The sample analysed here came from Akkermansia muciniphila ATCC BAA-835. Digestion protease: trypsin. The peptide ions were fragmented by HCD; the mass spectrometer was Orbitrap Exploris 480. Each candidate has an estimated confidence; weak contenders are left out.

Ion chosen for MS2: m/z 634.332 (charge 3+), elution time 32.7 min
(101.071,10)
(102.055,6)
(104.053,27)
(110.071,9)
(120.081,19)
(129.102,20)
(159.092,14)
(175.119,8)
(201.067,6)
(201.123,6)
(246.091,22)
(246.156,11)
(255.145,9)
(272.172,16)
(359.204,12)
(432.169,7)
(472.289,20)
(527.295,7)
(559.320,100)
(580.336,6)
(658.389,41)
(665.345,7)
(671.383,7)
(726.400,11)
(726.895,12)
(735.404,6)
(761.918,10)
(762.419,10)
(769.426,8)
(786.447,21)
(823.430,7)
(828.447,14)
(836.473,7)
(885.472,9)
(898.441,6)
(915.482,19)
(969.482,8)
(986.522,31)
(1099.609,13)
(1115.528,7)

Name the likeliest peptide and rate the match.
MNWQNKIAEQVSSIPR
Conf.: secure

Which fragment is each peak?
175.119 [y1], 272.172 [y2], 472.289 [y4], 559.320 [y5], 658.389 [y6], 786.447 [y7], 915.482 [y8], 986.522 [y9], 1099.609 [y10], 671.383 [y12(2+)], 735.404 [y13(2+)], 828.447 [y14(2+)], 885.472 [y15(2+)], 246.091 [b2], 432.169 [b3], 1115.528 [b9], 255.145 [y2-17], 769.426 [y7-17], 726.400 [y13-18(2+)], 726.895 [y13-17(2+)], 201.123 [int(SI)], 101.071 [Imm-Q], 102.055 [Imm-E], 104.053 [Imm-M], 159.092 [Imm-W]

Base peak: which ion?
The identity of the m/z 559.320 peak is y5: the last 5 residues (SSIPR), charge 1+.

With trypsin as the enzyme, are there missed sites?
Uncut after K6; total 1.

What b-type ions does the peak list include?
b2, b3 and b9.